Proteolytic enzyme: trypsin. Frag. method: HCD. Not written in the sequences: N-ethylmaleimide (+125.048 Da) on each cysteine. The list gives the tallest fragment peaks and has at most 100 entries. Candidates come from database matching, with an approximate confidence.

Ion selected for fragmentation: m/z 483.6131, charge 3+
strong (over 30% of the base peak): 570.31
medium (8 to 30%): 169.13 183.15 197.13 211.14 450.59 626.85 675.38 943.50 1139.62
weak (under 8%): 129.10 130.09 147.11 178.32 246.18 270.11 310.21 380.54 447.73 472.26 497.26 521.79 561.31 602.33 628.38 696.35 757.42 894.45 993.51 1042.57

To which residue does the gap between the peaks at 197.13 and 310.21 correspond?
Peak-to-peak difference 113.08; matches leucine or isoleucine (L/I), residue mass 113.08.

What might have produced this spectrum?
VPIPVWERPEVK (very high, 99%)

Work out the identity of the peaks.
129.10 [y1-18], 130.09 [y1-17], 147.11 [y1], 169.13 [a2], 183.15 [internal-PI-28], 197.13 [b2], 211.14 [internal-PI], 246.18 [y2], 310.21 [b3], 380.54 [y9^3], 450.59 [y11^3], 472.26 [y7^2], 521.79 [y8^2], 561.31 [y9-18^2], 570.31 [y9^2], 602.33 [b10^2], 626.85 [y10^2], 628.38 [y5], 675.38 [y11^2], 757.42 [y6], 943.50 [y7], 1042.57 [y8], 1139.62 [y9]